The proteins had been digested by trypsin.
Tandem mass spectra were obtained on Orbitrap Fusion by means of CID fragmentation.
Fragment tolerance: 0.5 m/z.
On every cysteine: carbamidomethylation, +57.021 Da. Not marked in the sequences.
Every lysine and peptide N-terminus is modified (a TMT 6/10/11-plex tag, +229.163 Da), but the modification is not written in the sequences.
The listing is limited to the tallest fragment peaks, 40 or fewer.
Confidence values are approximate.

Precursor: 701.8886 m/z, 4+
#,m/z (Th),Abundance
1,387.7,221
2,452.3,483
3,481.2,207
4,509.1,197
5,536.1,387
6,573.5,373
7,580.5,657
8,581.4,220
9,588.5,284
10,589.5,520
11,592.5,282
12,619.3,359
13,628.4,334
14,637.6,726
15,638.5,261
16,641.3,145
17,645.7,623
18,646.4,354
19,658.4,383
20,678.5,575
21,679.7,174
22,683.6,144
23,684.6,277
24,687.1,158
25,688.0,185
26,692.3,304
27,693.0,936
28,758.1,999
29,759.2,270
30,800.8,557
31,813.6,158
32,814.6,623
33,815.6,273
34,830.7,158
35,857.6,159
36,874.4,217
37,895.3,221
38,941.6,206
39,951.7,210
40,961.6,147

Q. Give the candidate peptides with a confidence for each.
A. SEVLSESSELLQQELEELRK
Est. probability: 0.99

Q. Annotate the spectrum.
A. 387.7: y(4)++, 452.3: y(5)++, 509.1: y(6)++, 573.5: y(7)++, 645.7: b(10)++ or y(3), 658.4: b(4), 758.1: y(10)++, 814.6: y(11)++, 830.7: b(13)++, 874.4: b(6), 895.3: b(14)++, 951.7: b(15)++, 961.6: b(7)

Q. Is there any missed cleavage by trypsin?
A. 1 left uncut: after R19.

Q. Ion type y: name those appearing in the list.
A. y4, y5, y6, y7, y10 and y11.